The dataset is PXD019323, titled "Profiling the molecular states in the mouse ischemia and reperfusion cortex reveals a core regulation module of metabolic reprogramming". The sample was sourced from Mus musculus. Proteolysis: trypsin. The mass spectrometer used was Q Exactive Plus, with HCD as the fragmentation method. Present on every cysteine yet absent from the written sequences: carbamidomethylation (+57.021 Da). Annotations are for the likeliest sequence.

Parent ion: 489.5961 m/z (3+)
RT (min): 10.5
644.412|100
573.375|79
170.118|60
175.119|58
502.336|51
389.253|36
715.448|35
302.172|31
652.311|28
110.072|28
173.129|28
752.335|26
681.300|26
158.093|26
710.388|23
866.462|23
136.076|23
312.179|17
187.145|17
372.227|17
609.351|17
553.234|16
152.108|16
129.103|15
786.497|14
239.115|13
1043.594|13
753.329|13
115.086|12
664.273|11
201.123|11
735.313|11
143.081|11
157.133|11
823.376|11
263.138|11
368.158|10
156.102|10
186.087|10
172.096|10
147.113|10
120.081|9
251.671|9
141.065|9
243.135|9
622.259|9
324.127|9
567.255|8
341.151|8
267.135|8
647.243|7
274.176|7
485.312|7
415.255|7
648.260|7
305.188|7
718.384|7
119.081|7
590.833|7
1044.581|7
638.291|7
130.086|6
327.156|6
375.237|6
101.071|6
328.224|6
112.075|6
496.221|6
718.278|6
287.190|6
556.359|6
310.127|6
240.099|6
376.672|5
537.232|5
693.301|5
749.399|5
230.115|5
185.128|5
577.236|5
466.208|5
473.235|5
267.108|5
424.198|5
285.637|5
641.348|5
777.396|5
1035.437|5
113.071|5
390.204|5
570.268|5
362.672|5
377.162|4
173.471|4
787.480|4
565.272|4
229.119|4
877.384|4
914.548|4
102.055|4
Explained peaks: 175.119 is y1, 389.253 is y2, 502.336 is y3, 251.671 is y3 2+, 573.375 is y4, 287.190 is y4 2+, 644.412 is y5, 715.448 is y6, 786.497 is y7, 914.548 is y8, 1043.594 is y9, 590.833 is y10 2+, 641.348 is y11 2+, 186.087 is b2, 424.198 is b4, 553.234 is b5, 681.300 is b6, 341.151 is b6 2+, 752.335 is b7, 376.672 is b7 2+, 823.376 is b8, 372.227 is y2-NH3, 485.312 is y3-NH3, 664.273 is b6-NH3, 735.313 is b7-NH3, 368.158 is b7-NH3 2+, 877.384 is b9-NH3, 158.093 is a2, 115.086 is int. AA-CO, 143.081 is int. AA, 157.133 is int. AL-CO, 185.128 is int. AL, 239.115 is int. TH, 267.108 is int. HE, 328.224 is int. LK[hydroxyisobutyryl], 466.208 is int. HEQA, 496.221 is int. THEQ, 101.071 is Q immonium, 102.055 is E immonium, 110.072 is H immonium
First choice: NATHEQAAAALK[hydroxyisobutyryl]R (highly likely)
Formula: C61H103N21O21; Monoisotopic mass: 1465.7637 Da; Source protein: Disks large homolog 3 (Dlg3, P70175); Location: 460-472; Taxon: Mus musculus